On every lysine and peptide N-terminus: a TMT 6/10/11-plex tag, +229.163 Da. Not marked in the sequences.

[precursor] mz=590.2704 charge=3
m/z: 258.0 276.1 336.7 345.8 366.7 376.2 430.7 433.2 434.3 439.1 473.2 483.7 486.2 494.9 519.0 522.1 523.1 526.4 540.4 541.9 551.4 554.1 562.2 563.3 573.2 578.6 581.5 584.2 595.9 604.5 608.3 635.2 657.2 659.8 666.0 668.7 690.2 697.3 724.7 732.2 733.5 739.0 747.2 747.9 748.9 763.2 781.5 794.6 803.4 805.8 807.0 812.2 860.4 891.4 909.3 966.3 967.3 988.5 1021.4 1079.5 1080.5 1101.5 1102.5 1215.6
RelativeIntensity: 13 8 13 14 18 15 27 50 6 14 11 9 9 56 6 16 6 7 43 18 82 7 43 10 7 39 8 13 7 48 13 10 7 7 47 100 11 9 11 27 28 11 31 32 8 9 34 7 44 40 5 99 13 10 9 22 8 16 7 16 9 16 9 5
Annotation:
276.1  y2 +EQ
439.1  y3 +Y
554.1  y4 +D
781.5  y6 +LN
909.3  y7 +Q
473.2  b2 +DQ
604.5  b3 +M
732.2  b4 +Q
860.4  b5 +Q
988.5  b6 +Q
494.9  b6 2+
1101.5  b7 +L
551.4  b7 2+
1215.6  b8 +N
608.3  b8 2+
666.0  b9 2+ +D
747.2  b10 2+ +Y
812.2  b11 2+ +E
1102.5  b7 13C
Suggested sequence: DQMQQQLNDYEQ
How sure: very strong, 99%
Precursor mass error: -2.4 ppm
Backbone bonds with an ion: 10 of 11
From protein: Lamin-B1 (LMNB1, P20700)
Residues: 351-362
Species: Homo sapiens
Termini: one end was not made by the enzyme

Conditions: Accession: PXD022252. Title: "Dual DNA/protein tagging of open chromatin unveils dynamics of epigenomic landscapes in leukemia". The sample material stems from Homo sapiens. Experimental condition: material: nuclear lysate; extract: streptavidin enrichment of biotin-tagged chromatin proteins. Cleaved with trypsin. How were the spectra acquired? On LTQ Orbitrap, using CID. Fragments were measured at unit resolution, so match them within 0.5 m/z.